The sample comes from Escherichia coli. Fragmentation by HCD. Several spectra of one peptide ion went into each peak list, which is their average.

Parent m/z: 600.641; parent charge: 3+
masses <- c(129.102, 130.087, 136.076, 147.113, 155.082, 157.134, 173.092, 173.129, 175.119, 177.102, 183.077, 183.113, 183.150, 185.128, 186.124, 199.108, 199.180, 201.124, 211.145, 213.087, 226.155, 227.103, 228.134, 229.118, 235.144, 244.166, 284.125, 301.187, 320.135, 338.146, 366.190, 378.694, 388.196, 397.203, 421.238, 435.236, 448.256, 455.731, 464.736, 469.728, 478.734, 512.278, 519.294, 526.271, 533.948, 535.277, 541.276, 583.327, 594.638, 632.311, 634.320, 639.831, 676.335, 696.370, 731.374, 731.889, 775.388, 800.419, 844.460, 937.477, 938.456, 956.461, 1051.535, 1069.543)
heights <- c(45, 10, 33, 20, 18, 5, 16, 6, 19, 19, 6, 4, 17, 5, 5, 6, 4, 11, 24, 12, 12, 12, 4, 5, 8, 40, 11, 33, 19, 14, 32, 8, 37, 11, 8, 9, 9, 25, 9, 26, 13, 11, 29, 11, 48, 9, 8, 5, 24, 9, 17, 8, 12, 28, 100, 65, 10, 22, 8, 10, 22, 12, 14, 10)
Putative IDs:
  EAHALRDYLPDAFGPK (confidence 99%)
Modified residues: none | Explained intensity: 81% | From protein: Cytidine deaminase (cdd, P0ABF6) | Protein positions: 153-168 | Organism: Escherichia coli
Peak labels: {"y1-H2O": 129.102, "y1-NH3": 130.087, "imm(Y)": 136.076, "y1": 147.113, "int. GP": 155.082, "int. AL-CO": 157.134, "a2": 173.092, "b2-H2O": 183.077, "int. LP-CO": 183.150, "int. AL": 185.128, "int. LP": 211.145, "int. PD": 213.087, "y2-H2O": 226.155, "y2": 244.166, "int. PDA": 284.125, "y3": 301.187, "b3-H2O": 320.135, "b3": 338.146, "y7++": 366.190, "b7-H2O++": 388.196, "b7++": 397.203, "y4": 448.256, "b8-H2O++": 469.728, "b8++": 478.734, "y5": 519.294, "b9-H2O++": 526.271, "y14+++": 533.948, "b9++": 535.277, "parent-H2O+++": 594.638, "b11-H2O++": 632.311, "y6": 634.320, "y11++": 639.831, "y12++": 696.370, "y7": 731.374, "y13++": 731.889, "b7-H2O": 775.388, "y14++": 800.419, "y8": 844.460, "b8-H2O": 938.456, "b8": 956.461, "b9-H2O": 1051.535, "b9": 1069.543}